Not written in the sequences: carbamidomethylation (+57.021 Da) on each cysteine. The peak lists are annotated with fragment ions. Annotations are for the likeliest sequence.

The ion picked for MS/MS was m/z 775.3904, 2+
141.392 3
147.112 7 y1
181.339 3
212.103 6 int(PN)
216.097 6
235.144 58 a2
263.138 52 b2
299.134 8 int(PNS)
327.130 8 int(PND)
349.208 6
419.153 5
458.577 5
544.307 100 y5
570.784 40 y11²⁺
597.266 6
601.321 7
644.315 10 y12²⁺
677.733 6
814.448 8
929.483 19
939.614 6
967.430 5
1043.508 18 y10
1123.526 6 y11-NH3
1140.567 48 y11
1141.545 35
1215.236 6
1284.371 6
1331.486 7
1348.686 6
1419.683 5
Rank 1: VYFPNDNGVPNSVK
Confidence in the match: 0.90
Other contenders: -
Modifications: none | Formula: C70H104N18O22 | Monoisotopic mass: 1548.7573 Da | Precursor mass error: +5.8 ppm | Bonds covered: 5 of 13 | Measured neutral mass: 1548.766 Da | Stretches of unproven order: V1-Y2, N5-V9, P10-V13

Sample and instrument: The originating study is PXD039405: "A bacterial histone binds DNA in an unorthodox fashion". Experimental condition: organism: Bdellovibrio bacteriovorus; material: cells; extract: whole cell extract; method: Q Exactive, HCD, 120 min gradient. Digestion protease: trypsin. Fragmentation method: HCD.